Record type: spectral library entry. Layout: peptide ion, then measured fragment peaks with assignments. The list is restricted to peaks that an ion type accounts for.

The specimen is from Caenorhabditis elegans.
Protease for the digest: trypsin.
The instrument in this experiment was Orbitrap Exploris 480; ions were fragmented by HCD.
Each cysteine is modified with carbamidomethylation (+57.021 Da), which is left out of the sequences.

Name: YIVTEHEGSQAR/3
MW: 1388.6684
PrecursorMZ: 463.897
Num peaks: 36
136.075 999 immonium Y
145.059 25 int(GS)
158.091 30 y1-NH3
173.128 63 int(VT-CO)
175.118 94 y1
183.112 55 int(VT-H2O)
185.164 59 int(IV-CO)
201.122 45 int(VT)
203.101 22 int(TE-CO)
213.158 24 int(IV)
231.095 15 int(TE)
239.111 25 int(EH-CO)
246.156 17 y2
249.098 44 int(EH-H2O)
249.158 635 a2
267.108 79 int(EH)
277.154 129 b2
368.154 39 int(TEH)
378.140 21 int(EHE-H2O)
392.686 390 y7++
396.148 28 int(EHE)
448.202 143 y8-H2O++
457.208 119 y8++
467.223 45 int(VTEH)
498.726 26 y9-H2O++
499.223 31 y9-H2O++ 13C
501.243 16 y5-NH3
507.730 314 y9++
518.266 269 y5
557.265 488 y10++
613.805 130 y11++
629.294 19 y6-H2O
647.306 331 y6
784.366 192 y7
913.406 115 y8
1014.445 73 y9
Estimated confidence: very strong, 99%

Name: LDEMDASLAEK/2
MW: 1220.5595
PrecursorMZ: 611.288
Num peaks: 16
129.102 332 y1-H2O
130.086 141 y1-NH3
147.112 269 y1
201.123 999 a2
229.118 873 b2
258.143 143 y2-H2O
276.154 167 y2
347.193 238 y3
358.160 364 b3
547.304 265 y5
618.342 288 y6
733.372 621 y7
864.405 530 y8
975.458 179 y9-H2O
993.457 578 y9
1108.474 527 y10
Estimated confidence: very strong, 99%

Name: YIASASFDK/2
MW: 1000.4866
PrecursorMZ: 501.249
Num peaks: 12
120.081 134 immonium F
129.102 142 y1-H2O
130.085 71 y1-NH3
136.075 999 immonium Y
147.112 141 y1
249.158 805 a2
262.138 69 y2
277.154 155 b2
409.214 194 y3
496.239 102 y4
654.310 123 y6
725.340 804 y7
Estimated confidence: very strong, 99%

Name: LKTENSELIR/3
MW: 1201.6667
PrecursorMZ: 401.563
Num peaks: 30
158.090 33 y1-NH3
175.118 521 y1
189.086 75 int(SE-CO)
199.070 50 int(SE-H2O)
201.145 55 y3++
203.101 73 int(TE-CO)
217.081 73 int(SE)
231.096 110 int(TE)
242.184 75 b2
271.177 58 y2-NH3
288.201 513 y2
300.177 37 y5-H2O++
328.664 29 b6-NH3++
345.139 44 int(TEN)
472.275 33 b4
512.321 137 y4-H2O
530.326 313 y4
536.285 50 y9-H2O++
545.295 113 y9++
599.345 53 y5-H2O
600.338 31 y5-NH3
617.358 999 y5
655.329 43 b6-H2O
673.345 61 b6
731.404 71 y6
785.361 36 b7-NH3
802.403 37 b7
860.445 52 y7
944.467 29 y8-NH3
961.485 54 y8
Estimated confidence: very strong, 99%

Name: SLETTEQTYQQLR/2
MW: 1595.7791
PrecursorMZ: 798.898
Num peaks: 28
173.127 999 a2
175.119 300 y1
185.091 118 int(TT-H2O)
201.122 614 b2
203.101 80 int(TT)
213.086 80 int(ET-H2O)
231.097 110 int(ET)
288.202 114 y2
330.164 221 b3
413.199 63 b4-H2O
416.260 156 y3
431.212 96 b4
514.245 86 b5-H2O
532.255 59 b5
544.319 231 y4
643.292 83 b6-H2O
707.377 360 y5
790.390 52 parent-NH3++
808.422 491 y6
919.454 109 y7-NH3
936.484 641 y7
1065.525 573 y8
1149.559 73 y9-NH3
1166.578 458 y9
1249.617 77 y10-H2O
1267.625 482 y10
1378.638 68 y11-H2O
1396.670 269 y11
Estimated confidence: very strong, 99%

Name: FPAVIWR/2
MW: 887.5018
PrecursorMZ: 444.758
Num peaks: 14
120.080 999 immonium F
141.101 60 int(PA-CO)
169.096 87 int(PA)
175.118 24 y1
217.132 60 a2
245.129 38 b2
268.165 35 int(PAV)
316.165 13 b3
361.197 27 y2
371.223 309 y6++
474.278 74 y3
573.347 150 y4
644.385 263 y5
741.436 106 y6
Estimated confidence: very strong, 99%